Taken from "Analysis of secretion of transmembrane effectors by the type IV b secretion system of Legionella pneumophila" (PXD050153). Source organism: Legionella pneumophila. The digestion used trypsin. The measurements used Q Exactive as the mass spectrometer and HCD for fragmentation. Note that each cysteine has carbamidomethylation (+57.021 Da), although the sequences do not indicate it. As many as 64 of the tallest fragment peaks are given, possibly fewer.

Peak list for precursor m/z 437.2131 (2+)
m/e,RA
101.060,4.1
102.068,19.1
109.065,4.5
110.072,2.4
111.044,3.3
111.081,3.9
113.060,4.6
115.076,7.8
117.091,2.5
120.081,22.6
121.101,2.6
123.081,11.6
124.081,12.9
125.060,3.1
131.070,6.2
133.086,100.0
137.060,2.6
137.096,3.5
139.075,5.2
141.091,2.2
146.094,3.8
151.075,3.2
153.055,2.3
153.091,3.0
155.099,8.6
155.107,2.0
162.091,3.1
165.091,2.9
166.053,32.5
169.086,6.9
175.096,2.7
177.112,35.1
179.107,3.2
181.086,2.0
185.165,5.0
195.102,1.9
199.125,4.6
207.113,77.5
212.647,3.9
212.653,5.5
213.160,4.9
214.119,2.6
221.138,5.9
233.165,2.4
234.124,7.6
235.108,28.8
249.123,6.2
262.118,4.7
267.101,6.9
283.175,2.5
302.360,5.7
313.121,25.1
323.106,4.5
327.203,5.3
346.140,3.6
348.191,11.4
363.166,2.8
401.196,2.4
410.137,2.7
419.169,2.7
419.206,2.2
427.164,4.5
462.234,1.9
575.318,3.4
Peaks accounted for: 166.053 y1 +M[+15.9949], 313.121 y2 +F, 427.164 y3 +N, 235.108 b2 +SF, 348.191 b3 +L, 249.123 y2-64, 363.166 y3-64, 410.137 y3-17, 462.234 y4-64, 575.318 y5-64, 207.113 a2, 327.203 internal-LVN, 120.081 imm F
Best match: SFLVNFM[+15.9949]
Chance of being right: 0.98
Molecular formula: C41H60N8O11S
Theoretical neutral mass: 872.4102 Da
Precursor mass error: +1.6 ppm
Share of listed intensity explained: 38%
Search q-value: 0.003
Residues the ladder does not order: S1-F2